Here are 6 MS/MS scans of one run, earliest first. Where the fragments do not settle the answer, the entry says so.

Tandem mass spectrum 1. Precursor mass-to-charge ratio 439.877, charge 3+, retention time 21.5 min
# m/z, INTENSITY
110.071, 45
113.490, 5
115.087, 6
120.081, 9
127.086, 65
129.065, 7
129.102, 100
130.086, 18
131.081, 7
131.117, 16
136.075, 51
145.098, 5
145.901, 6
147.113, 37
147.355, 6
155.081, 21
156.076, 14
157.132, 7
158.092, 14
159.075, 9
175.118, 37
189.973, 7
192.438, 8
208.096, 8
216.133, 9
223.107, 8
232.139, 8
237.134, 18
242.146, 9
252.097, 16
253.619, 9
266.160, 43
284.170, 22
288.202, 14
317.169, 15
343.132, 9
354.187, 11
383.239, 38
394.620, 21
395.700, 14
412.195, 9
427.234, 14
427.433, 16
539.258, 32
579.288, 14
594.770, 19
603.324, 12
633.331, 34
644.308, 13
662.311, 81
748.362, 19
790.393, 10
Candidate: GPQNATDSYVHK with an M+1 precursor
Certainty: 90%
Chemical formula: C56H85N17O20 | Order taken from the database: G1-P2, Q3-T6, S8-Y9
Matched peaks: {"147.113": "y(1)", "284.170": "y(2)", "383.239": "y(3)", "633.331": "y(5)", "317.169": "y(5)^2", "748.362": "y(6)", "155.081": "b(2)", "129.102": "y(1)-18", "130.086": "y(1)-17", "266.160": "y(2)-18", "127.086": "a(2)", "110.071": "immonium H", "136.075": "immonium Y"}

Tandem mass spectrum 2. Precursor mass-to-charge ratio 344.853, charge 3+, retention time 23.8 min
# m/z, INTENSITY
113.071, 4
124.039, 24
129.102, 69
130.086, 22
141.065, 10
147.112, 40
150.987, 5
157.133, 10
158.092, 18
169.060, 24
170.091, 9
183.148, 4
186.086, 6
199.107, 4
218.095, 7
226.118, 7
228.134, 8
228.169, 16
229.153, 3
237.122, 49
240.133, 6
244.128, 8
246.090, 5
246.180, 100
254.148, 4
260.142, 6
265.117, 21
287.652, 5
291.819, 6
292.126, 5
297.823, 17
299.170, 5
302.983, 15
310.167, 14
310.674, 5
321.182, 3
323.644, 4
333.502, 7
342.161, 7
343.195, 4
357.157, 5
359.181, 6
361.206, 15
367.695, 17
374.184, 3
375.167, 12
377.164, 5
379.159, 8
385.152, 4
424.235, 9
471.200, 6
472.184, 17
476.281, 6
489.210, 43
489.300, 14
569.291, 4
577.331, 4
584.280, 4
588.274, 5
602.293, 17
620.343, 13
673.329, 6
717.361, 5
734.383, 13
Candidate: NAINMKDVK
Certainty: 99%
Chemical formula: C43H77N13O14S | Order taken from the database: N1-A2
Matched peaks: {"147.112": "y(1)", "246.180": "y(2)", "361.206": "y(3)", "489.300": "y(4)", "620.343": "y(5)", "310.674": "y(5)^2", "734.383": "y(6)", "367.695": "y(6)^2", "424.235": "y(7)^2", "186.086": "b(2)", "299.170": "b(3)", "129.102": "y(1)-18", "130.086": "y(1)-17", "228.169": "y(2)-18", "229.153": "y(2)-17", "343.195": "y(3)-18", "717.361": "y(6)-17", "359.181": "y(6)-17^2", "169.060": "b(2)-17", "158.092": "a(2)", "374.184": "int(NMK)", "375.167": "int(MKD)", "489.210": "int(NMKD)"}

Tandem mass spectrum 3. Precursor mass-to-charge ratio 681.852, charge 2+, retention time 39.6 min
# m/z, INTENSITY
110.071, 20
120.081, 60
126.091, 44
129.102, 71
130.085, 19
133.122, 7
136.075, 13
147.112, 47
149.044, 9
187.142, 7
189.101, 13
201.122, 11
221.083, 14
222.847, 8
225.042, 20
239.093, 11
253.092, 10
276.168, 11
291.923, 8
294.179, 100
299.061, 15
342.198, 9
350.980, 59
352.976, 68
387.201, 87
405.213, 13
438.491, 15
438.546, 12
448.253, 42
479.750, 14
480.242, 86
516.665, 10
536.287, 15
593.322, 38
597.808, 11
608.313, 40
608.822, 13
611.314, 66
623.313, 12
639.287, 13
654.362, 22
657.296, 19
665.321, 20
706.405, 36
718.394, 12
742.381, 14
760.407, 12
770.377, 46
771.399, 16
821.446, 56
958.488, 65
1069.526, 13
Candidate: (ac)-FSKHDIIGEFK
Certainty: 95%
Chemical formula: C64H95N15O18 | Order taken from the database: F1-K3, H4-D5, G8-E9
Matched peaks: {"147.112": "y(1)", "294.179": "y(2)", "480.242": "y(4)", "593.322": "y(5)", "706.405": "y(6)", "958.488": "y(8)", "479.750": "y(8)^2", "405.213": "b(3)", "657.296": "b(5)", "770.377": "b(6)", "1069.526": "b(9)", "129.102": "y(1)-18", "130.085": "y(1)-17", "276.168": "y(2)-18", "387.201": "b(3)-18", "639.287": "b(5)-18", "742.381": "a(6)", "253.092": "int(HD)", "342.198": "int(DII)", "110.071": "immonium H", "120.081": "immonium F"}

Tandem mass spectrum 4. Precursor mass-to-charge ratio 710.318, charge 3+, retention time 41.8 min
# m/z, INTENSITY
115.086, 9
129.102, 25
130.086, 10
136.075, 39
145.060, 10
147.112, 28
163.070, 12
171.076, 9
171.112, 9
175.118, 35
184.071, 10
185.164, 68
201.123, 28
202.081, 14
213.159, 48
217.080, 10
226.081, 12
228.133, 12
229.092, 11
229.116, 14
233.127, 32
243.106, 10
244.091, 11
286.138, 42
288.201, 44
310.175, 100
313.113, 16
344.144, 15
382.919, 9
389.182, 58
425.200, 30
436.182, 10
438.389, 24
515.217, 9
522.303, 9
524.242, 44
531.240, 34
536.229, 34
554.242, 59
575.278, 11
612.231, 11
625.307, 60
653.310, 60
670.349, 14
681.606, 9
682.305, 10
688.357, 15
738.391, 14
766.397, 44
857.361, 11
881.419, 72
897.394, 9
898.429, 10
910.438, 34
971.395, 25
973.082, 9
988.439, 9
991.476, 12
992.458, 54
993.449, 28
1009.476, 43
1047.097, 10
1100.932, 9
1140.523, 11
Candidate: TSQNSELNNMQDLVEDYK with an M+1 precursor
Certainty: 90%
Chemical formula: C87H138N24O36S | Order taken from the database: T1-N9
Matched peaks: {"147.112": "y(1)", "310.175": "y(2)", "425.200": "y(3)", "554.242": "y(4)", "653.310": "y(5)", "766.397": "y(6)", "881.419": "y(7)", "1009.476": "y(8)", "1140.523": "y(9)", "129.102": "y(1)-18", "130.086": "y(1)-17", "536.229": "y(4)-18", "991.476": "y(8)-18", "992.458": "y(8)-17", "897.394": "y(15)-18^2", "171.076": "b(2)-18", "857.361": "b(8)-17", "971.395": "b(9)-17", "184.071": "int(NS-18)", "185.164": "int(LV-28)", "201.123": "int(DL-28)", "202.081": "int(NS)", "213.159": "int(LV)", "217.080": "int(SE)", "228.133": "int(LN)", "229.092": "int(NN)", "229.116": "int(DL)", "243.106": "int(QN)", "244.091": "int(QD)", "344.144": "int(VED)", "136.075": "immonium Y"}

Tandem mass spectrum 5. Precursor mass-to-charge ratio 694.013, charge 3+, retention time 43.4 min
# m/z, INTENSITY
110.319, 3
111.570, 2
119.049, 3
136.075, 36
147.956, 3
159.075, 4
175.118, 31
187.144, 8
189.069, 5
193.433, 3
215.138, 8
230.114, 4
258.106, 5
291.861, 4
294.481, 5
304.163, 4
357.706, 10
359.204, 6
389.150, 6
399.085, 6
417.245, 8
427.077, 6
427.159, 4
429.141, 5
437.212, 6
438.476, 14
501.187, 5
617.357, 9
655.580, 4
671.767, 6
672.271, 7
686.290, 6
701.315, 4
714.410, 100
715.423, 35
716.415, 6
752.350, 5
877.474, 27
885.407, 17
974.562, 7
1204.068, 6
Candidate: MGEAIETTQQLYPSLLER with an M+1 precursor
Certainty: 75%
Not ruled out: MGEAIETTQ(deam)QLYPSLLER, 5%; MGEAIETTQQ(deam)LYPSLLER, 5%
Matched peaks (top candidate): {"175.118": "y(1)", "304.163": "y(2)", "417.245": "y(3)", "617.357": "y(5)", "714.410": "y(6)", "357.706": "y(6)^2", "877.474": "y(7)", "189.069": "b(2)", "389.150": "b(4)", "230.114": "int(TQ)", "258.106": "int(GEA)", "136.075": "immonium Y"}

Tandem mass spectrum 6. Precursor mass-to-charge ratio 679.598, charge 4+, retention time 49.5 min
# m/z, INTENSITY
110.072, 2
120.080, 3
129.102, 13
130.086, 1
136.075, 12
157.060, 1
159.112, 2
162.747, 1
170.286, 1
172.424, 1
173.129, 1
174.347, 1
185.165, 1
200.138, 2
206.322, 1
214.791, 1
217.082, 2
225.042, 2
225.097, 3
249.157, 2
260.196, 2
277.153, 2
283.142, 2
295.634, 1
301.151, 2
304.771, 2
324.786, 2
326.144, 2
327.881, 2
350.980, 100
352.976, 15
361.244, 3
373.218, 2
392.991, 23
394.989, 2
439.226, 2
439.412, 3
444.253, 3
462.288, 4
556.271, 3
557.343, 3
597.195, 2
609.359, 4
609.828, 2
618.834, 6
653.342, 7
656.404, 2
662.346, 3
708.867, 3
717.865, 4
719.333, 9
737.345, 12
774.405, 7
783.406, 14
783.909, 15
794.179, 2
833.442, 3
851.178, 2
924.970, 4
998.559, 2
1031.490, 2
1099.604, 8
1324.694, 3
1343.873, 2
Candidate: AKSEGTYLNSVIESHTEFIFTTIK
Certainty: 90%
Chemical formula: C123H191N29O40 | Order taken from the database: A1-K2, S3-Y7, L8-V11, I12-E13, E17-I19, I23-K24
Matched peaks: {"260.196": "y(2)", "361.244": "y(3)", "462.288": "y(4)", "609.359": "y(5)", "998.559": "y(8)", "1099.604": "y(9)", "618.834": "y(10)^2", "662.346": "y(11)^2", "783.406": "y(13)^2", "200.138": "b(2)", "737.345": "b(7)", "129.102": "y(1)-18", "130.086": "y(1)-17", "609.828": "y(10)-18^2", "653.342": "y(11)-18^2", "717.865": "y(12)-18^2", "774.405": "y(13)-18^2", "924.970": "y(16)-17^2", "556.271": "b(6)-18", "719.333": "b(7)-18", "283.142": "int(NSV-18)", "301.151": "int(NSV)", "326.144": "int(SHT)", "110.072": "immonium H", "120.080": "immonium F", "136.075": "immonium Y", "783.909": "y(13)^2 13C"}

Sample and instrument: Organism: Homo sapiens. Protease used: trypsin. Fragmentation = HCD.